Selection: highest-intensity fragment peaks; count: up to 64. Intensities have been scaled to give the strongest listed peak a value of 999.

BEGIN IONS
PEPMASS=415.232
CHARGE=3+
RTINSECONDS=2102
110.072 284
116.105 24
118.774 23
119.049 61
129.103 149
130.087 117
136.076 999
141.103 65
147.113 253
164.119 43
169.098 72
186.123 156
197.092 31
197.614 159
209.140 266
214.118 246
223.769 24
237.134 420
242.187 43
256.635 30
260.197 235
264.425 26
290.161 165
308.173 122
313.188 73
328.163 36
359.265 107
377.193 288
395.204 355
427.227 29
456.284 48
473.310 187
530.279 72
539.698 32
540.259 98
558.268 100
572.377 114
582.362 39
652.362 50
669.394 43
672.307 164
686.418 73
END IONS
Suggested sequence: HVASYNVNVLK
Est. probability: 99%
Modified residues: none
Theoretical neutral mass: 1242.6721 Da
Intensity explained: 87%
Backbone bonds with an ion: 9 of 10
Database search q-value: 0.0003
Order taken from the database: H1-V2
Assigned peaks: 110.072 is immonium H; 129.103 is y1-H2O; 130.087 is y1-NH3; 136.076 is immonium Y; 147.113 is y1; 186.123 is int(NV-CO); 209.140 is a2; 214.118 is int(NV); 237.134 is b2; 242.187 is y2-H2O; 260.197 is y2; 290.161 is b3-H2O; 308.173 is b3; 313.188 is int(VNV); 328.163 is int(NVN); 359.265 is y3; 377.193 is b4-H2O; 395.204 is b4; 427.227 is int(NVNV); 456.284 is y4-NH3; 473.310 is y4; 540.259 is b5-H2O; 558.268 is b5; 572.377 is y5; 669.394 is y6-NH3; 672.307 is b6; 686.418 is y6

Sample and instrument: Protease used: trypsin. Spectra were acquired by HCD fragmentation; the instrument was Q Exactive.